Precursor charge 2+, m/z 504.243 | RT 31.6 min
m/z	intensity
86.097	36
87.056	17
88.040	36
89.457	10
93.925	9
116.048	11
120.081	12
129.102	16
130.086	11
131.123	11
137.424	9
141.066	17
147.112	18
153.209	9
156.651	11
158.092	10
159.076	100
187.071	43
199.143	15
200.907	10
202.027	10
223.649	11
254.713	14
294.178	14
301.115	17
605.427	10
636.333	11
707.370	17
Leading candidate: DANANDLFK (confident)
PTMs: none
Matched intensity: 68%
Cleavages seen: 5 of 8
Source protein: Uncharacterized protein LOC108252078 (LOC108252078, A0A1S4E8J2)
Location: 66-74
Species: Diaphorina citri
Observed mass: 1006.471 Da
Order not shown by the fragments: D1-A2, N5-L7
Matched peaks: y1 at 147.112, y2 at 294.178, y5 at 636.333, y6 at 707.370, b2 at 187.071, b3 at 301.115, y1-H2O at 129.102, y1-NH3 at 130.086, a1 at 88.040, a2 at 159.076, immonium L/I at 86.097, immonium N at 87.056, immonium F at 120.081

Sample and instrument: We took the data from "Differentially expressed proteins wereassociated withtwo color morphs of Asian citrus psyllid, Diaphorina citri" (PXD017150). Source organism: Diaphorina citri. Cleavage enzyme: trypsin. Instrument of acquisition: Q Exactive.